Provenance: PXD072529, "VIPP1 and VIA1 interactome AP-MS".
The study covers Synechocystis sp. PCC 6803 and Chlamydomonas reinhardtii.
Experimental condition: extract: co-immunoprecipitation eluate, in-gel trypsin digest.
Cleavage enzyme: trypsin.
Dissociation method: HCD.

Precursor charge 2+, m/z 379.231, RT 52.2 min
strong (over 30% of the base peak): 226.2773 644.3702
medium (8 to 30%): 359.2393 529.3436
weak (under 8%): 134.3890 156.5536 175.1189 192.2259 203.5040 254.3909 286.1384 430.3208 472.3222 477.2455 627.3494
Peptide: LDGLLAR (99%)
Modified residues: none; Calculated monoisotopic mass: 756.4494 Da; Intensity explained: 69%; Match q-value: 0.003; From protein: Coatomer subunit beta' (CHLRE_02g118500v5, A8JGS8); Taxon: Chlamydomonas reinhardtii; Measured neutral mass: 756.447 Da; Termini: one end was not made by the enzyme; Order taken from the database: L5-A6
Peak annotations: 175.12 -> y1, 286.14 -> b3, 359.24 -> y3, 472.32 -> y4, 529.34 -> y5, 627.35 -> y6-NH3, 644.37 -> y6